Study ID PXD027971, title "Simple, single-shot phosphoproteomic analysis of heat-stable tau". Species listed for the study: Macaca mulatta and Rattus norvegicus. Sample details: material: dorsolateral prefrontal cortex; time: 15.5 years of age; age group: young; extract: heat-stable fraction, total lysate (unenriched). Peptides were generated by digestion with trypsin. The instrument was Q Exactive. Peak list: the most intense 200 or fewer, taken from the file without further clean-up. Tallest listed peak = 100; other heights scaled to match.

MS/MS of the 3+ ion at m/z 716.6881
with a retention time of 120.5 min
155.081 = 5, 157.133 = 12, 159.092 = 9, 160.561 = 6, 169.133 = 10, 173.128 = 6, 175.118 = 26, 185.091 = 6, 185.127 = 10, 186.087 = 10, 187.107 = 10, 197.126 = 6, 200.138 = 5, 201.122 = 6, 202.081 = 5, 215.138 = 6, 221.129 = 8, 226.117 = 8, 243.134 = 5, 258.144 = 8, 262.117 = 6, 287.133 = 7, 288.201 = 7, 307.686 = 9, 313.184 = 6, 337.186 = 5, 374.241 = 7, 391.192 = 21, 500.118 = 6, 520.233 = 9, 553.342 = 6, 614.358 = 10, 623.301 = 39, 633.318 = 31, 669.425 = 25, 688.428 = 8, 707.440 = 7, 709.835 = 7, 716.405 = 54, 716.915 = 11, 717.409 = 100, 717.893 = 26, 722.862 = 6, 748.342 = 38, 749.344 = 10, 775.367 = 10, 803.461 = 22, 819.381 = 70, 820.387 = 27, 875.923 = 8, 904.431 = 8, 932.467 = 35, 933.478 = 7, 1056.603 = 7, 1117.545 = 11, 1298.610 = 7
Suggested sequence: ALQESNSSLTGQLADLESER (near certain, 99%)
Mods: none | Molecular formula: C87H146N26O37 | Matched intensity: 43% | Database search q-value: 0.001 | Residues the ladder does not order: A1-L2, E4-T10, G11-Q12, S18-E19
Explained peaks:
a2	157.133
int. SL-28	173.128
y1	175.118
b2	185.127
int. GQ	186.087
int. LT-18	197.126
int. SL	201.122
int. SN	202.081
int. LT	215.138
int. LE	243.134
y2-17	287.133
b3	313.184
y3	391.192
y4	520.233
y5	633.318
y6	748.342
y6 isotope	749.344
y7	819.381
y7 isotope	820.387
y8	932.467
y8 isotope	933.478
y10	1117.545